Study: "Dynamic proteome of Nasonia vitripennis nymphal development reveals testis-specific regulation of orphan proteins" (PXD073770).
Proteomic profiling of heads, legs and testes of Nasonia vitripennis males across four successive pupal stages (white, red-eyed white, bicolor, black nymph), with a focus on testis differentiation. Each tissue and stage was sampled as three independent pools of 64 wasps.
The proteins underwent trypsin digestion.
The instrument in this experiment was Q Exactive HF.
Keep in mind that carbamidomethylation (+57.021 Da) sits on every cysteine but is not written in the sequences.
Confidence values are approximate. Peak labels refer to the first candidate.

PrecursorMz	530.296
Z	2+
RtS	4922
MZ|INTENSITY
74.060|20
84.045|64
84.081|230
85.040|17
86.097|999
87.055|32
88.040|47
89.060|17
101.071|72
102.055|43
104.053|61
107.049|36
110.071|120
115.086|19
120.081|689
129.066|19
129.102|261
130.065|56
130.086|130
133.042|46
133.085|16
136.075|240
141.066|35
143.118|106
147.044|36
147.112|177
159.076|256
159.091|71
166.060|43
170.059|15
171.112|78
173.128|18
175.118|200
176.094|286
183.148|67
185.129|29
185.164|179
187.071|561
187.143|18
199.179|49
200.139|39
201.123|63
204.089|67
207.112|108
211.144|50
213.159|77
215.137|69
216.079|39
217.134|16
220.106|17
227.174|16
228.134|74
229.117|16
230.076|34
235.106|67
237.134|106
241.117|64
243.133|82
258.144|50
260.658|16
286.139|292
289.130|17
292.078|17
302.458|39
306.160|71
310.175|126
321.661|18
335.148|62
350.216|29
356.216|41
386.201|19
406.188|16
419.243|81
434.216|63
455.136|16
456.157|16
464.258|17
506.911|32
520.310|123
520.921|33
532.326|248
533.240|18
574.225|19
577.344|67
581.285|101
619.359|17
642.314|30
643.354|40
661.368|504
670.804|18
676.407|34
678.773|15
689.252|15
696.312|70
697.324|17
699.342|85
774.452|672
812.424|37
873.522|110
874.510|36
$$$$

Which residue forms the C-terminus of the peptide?
That is arginine (R).

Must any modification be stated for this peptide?
No modifications to list.

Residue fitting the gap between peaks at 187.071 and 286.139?
The gap is 99.068, which matches valine (V), residue mass 99.068.

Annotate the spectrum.
m/z 175.118: y1
m/z 306.160: y2
m/z 419.243: y3
m/z 532.326: y4
m/z 661.368: y5
m/z 774.452: y6
m/z 873.522: y7
m/z 187.071: b2
m/z 286.139: b3
m/z 289.130: y2-17
m/z 643.354: y5-18
m/z 88.040: a1
m/z 159.076: a2
m/z 258.144: a3
m/z 143.118: int. AV-28
m/z 171.112: int. AV
m/z 185.164: int. VI-28
m/z 199.179: int. LI-28
m/z 213.159: int. VI
m/z 215.137: int. IE-28
m/z 227.174: int. LI
m/z 243.133: int. IE
m/z 356.216: int. IEL
m/z 84.045: Imm-E-18
m/z 86.097: Imm-L/I
m/z 102.055: Imm-E
m/z 104.053: Imm-M

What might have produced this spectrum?
DAVIELIMR
Reliability: 0.99
Runners-up: none close

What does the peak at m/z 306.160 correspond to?
m/z 306.160 is labelled y2, which refers to the last 2 residues (MR), charge 1+.

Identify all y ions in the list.
y1, y2, y3, y4, y5, y6 and y7.

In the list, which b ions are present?
b2 and b3.